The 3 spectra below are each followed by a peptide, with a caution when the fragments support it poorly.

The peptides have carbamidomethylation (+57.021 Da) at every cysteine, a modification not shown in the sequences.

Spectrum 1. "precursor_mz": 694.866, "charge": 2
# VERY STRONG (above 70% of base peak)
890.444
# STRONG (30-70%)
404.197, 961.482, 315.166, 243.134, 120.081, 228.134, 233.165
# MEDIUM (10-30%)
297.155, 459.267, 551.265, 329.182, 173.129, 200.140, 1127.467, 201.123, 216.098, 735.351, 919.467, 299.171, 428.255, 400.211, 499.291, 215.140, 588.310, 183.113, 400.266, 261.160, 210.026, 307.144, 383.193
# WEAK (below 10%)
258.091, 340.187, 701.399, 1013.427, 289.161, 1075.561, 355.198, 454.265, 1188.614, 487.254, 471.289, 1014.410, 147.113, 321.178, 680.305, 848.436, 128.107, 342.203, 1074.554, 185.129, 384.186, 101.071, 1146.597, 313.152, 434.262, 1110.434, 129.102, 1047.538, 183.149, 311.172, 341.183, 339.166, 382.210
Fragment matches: y1 +K = 147.113, y2 +C = 307.144, y3 +P = 404.197, y4 +F = 551.265, y5 +E = 680.305, y7 +PL = 890.444, y8 +A = 961.482, y10 +NL = 1188.614, b2 +VT = 201.123, b3 +N = 315.166, b4 +L = 428.255, b5 +A = 499.291, y1-H2O = 129.102, b2-H2O = 183.113, b3-H2O = 297.155, a2 = 173.129, int LA = 185.129, int NL-CO = 200.140, int LE-CO = 215.140, int TN = 216.098, int NL = 228.134, int LE = 243.134, int PC = 258.091, int NLA = 299.171, int TNL-H2O = 311.172, int TNL = 329.182, int PLE = 340.187, int PLEF = 487.254, immonium F = 120.081
Putative peptide: VTNLAPLEFPCK, 0.99
PTMs: only the fixed ones

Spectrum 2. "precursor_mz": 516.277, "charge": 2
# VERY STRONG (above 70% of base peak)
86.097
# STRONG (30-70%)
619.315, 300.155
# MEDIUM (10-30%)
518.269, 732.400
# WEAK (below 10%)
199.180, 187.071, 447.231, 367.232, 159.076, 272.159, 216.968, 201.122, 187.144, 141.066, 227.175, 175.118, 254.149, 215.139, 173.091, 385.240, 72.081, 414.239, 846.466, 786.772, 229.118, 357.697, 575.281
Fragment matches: y1 +R = 175.118, y4 +NTG = 447.231, y5 +A = 518.269, y6 +T = 619.315, y7 +L = 732.400, b2 +AD = 187.071, b3 +L = 300.155, y7-H2O 2+ = 357.697, y8-H2O 2+ = 414.239, a2 = 159.076, a3 = 272.159, int TA = 173.091, int LT-CO = 187.144, int LL-CO = 199.180, int DL-CO = 201.122, int LT = 215.139, int LL = 227.175, int DL = 229.118, immonium L/I = 86.097
Putative peptide: ADLLTANTGR, 0.99
PTMs: none

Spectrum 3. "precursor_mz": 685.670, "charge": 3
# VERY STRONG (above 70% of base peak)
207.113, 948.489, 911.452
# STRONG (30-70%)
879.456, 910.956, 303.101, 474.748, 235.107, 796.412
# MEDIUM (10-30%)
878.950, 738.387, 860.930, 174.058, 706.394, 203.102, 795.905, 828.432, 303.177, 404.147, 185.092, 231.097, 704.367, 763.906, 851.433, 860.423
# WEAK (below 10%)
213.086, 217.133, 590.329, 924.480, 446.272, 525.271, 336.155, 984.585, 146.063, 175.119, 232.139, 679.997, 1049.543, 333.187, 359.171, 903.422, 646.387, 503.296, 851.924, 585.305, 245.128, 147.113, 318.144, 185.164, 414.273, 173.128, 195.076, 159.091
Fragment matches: y1 +R = 175.119, y3 +GT = 333.187, y4 +I = 446.272, y6 +SL = 646.387, y9 +PIQ = 984.585, y13 2+ = 738.387, y14 2+ +D = 795.905, y15 2+ +E = 860.423, y16 2+ +T = 910.956, b2 +AY = 235.107, b3 +T = 336.155, y13-CH4SO 2+ = 706.394, y14-CH4SO 2+ = 763.906, y15-CH4SO 2+ = 828.432, y15-H2O 2+ = 851.433, y15-NH3 2+ = 851.924, y16-CH4SO 2+ = 878.950, b3-H2O = 318.144, a2 = 207.113, p-NH3 3+ = 679.997, y14 2+ iso1 = 796.412, y15 2+ iso1 = 860.930, y16-CH4SO 2+ iso1 = 879.456, y16 2+ iso1 = 911.452
Putative peptide: AYTEDGM(+15.99)MRPIQSLIGTR, 0.50; alternatively AYTEDGMM(+15.99)RPIQSLIGTR, 0.45

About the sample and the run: The protease here was trypsin. Instrument: Q Exactive.